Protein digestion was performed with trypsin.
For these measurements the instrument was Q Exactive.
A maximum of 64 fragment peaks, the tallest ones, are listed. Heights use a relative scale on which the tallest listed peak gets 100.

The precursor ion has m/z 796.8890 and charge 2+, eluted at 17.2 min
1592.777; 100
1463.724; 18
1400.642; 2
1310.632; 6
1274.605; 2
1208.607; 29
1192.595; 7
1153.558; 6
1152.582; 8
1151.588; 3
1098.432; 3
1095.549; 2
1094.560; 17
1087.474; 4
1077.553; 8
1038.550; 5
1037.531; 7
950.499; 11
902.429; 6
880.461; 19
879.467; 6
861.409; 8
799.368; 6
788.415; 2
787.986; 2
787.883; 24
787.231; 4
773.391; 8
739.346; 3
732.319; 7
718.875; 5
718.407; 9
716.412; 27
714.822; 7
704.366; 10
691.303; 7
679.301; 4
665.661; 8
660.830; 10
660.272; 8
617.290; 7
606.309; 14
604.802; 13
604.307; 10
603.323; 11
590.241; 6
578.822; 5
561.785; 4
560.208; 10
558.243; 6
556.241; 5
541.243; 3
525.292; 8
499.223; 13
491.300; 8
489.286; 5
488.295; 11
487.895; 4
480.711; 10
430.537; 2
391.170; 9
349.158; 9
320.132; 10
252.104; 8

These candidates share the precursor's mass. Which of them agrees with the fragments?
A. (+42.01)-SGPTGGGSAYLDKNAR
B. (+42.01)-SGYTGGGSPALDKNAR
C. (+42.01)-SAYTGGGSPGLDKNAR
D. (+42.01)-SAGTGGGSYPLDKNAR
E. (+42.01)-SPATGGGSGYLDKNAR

Choice A ((+42.01)-SGPTGGGSAYLDKNAR). How many b and y ions does each candidate match? 14 for A, 5 for B, 5 for C, 5 for D and 6 for E.

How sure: 0.99
Assigned peaks: 1592.78 precursor, 1208.61 y12, 716.41 y6, 787.88 precursor-H2O²⁺, 1463.72 y15, 1094.56 y10, 604.80 y12²⁺, 499.22 b6, 488.30 y4, 603.32 y5, 950.50 y8, 1077.55 y10-NH3, 617.29 b13²⁺, 1037.53 y9, 879.47 y7, 556.24 b7, 1087.47 b12-H2O, 1151.59 y11, 1400.64 b15-H2O